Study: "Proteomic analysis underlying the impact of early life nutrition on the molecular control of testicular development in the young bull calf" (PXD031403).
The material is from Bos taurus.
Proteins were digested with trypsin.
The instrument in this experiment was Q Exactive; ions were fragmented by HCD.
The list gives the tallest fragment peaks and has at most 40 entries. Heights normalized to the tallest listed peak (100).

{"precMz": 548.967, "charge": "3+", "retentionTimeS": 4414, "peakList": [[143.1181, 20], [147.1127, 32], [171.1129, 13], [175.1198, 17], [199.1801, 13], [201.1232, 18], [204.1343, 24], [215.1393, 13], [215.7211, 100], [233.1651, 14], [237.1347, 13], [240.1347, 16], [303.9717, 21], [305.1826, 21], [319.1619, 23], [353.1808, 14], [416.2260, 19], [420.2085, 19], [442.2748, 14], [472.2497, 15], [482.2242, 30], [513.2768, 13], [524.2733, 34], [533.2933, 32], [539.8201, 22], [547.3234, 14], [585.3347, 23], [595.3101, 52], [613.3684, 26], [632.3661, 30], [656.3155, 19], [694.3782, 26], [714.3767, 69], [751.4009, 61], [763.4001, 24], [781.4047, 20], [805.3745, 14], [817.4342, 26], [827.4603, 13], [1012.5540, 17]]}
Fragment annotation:
ion	m/z
y_1 +K	147.1127
y_2 +G	204.1343
y_3 +D	319.1619
y_4 +Y	482.2242
y_5 +L	595.3101
y_6 +V	694.3782
y_7 +G	751.4009
b_7	781.4047
b_2-H2O	240.1347
b_5-H2O	547.3234
b_7-H2O	763.4001
PPLTD internal	524.2733
Sequence: EKPPLTDIGVLYDGK [99%]
Mods: none; Molecular formula: C75H121N17O24; Monoisotopic mass: 1643.8770 Da; Explained intensity: 36%; Cleavages seen: 8 of 14; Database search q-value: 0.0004; From protein: DENN domain containing 4C (DENND4C, F1N032); Position in protein: 94-108; Observed mass: 1643.879 Da; Stretches of unproven order: E1-D7